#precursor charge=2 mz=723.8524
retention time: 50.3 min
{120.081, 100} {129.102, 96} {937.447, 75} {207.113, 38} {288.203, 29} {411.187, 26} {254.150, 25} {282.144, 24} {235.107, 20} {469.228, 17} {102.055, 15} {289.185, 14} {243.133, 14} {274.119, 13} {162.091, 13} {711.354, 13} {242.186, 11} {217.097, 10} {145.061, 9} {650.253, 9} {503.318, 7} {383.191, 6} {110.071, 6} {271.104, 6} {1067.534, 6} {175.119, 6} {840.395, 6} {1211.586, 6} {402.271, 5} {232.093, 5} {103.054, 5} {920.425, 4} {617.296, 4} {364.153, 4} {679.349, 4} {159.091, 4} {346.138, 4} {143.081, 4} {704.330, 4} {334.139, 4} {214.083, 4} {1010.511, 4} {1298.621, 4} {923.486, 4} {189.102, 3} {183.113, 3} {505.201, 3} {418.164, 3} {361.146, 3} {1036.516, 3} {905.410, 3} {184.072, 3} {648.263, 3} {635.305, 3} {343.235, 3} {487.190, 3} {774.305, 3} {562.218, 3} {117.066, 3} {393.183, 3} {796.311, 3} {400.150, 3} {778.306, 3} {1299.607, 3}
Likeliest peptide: [-17.0265]-QGIEVPEGHNDLR
Est. probability: 99%
Modifications: cyclisation to pyroglutamate on the N-terminus
Theoretical neutral mass: 1445.6899 Da
Precursor error: +0.2 ppm
Backbone bonds with an ion: 7 of 12
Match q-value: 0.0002
Ion assignments: {"y1": 175.119, "y2": 288.203, "y6": 711.354, "y7": 840.395, "y8": 937.447, "y8^2": 469.228, "y9": 1036.516, "b3": 282.144, "b4": 411.187, "y8-17": 920.425, "a3": 254.150, "a4": 383.191, "int(PEGHND)": 650.253, "imm(E)": 102.055, "imm(H)": 110.071}

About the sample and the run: The sample under study is from Drosophila melanogaster. enzyme=trypsin. Measured on Q Exactive (HCD).